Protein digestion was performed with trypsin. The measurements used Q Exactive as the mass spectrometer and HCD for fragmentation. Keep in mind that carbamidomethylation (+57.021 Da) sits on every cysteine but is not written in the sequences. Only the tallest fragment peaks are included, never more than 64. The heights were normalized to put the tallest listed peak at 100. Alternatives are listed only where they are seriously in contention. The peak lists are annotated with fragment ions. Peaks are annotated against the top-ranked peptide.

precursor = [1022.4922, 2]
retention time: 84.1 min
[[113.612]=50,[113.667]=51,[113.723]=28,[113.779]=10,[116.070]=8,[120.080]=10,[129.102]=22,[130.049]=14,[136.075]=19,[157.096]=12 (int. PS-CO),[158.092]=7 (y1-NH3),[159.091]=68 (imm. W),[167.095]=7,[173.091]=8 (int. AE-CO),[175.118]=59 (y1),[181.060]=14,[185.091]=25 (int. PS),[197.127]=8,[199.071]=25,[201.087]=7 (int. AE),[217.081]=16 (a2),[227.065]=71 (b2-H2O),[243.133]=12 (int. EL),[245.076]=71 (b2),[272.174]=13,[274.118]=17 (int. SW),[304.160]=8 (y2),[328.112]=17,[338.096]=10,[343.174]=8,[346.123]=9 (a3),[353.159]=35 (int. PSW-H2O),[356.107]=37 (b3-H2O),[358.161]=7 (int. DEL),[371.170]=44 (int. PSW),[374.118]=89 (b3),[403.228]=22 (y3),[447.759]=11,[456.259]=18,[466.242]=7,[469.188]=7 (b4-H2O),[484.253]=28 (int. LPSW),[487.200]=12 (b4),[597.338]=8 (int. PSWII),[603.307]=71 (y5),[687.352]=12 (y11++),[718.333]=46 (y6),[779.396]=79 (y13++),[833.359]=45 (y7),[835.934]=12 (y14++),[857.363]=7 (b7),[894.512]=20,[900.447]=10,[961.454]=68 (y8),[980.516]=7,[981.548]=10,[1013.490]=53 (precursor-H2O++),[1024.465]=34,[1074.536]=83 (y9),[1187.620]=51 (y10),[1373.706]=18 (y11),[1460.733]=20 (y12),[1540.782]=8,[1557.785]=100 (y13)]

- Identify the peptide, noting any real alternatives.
  EDELPSWIIKDDAEVER 0.99

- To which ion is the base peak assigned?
  The peak at m/z 1557.785 belongs to y13, i.e. the last 13 residues (PSWIIKDDAEVER), charge 1+.

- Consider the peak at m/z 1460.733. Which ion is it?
  m/z 1460.733, ion y12, the last 12 residues (SWIIKDDAEVER), charge 1+.

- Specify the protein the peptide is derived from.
  SWI/SNF-related matrix-associated actin-dependent regulator of chromatin subfamily A member 2 (SMARCA2, P51531), residues 1277 to 1293; the same sequence is also encoded elsewhere (other genes: 1).

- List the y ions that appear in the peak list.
  y1, y2, y3, y5, y6, y7, y8, y9, y10, y11, y12, y13 and y14.